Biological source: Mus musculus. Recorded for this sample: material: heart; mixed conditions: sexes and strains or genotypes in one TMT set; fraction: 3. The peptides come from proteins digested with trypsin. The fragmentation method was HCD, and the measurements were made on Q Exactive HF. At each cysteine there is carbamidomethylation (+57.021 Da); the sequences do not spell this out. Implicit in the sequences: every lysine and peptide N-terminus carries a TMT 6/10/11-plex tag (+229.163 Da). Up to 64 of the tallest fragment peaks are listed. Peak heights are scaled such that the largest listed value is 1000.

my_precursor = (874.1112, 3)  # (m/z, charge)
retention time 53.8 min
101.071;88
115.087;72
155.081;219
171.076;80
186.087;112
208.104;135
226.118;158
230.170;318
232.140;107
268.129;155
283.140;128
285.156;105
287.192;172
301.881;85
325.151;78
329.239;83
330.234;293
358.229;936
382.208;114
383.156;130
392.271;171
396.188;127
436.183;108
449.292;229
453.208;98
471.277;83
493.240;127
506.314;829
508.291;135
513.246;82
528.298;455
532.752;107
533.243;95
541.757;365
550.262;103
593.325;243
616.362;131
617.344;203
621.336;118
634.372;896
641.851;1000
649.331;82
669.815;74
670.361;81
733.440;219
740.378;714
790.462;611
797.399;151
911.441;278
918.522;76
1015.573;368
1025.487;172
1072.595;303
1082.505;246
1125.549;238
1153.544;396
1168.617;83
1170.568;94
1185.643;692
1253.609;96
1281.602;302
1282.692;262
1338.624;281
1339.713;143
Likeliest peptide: no reliable match
Precursor neutral mass: 2619.312 Da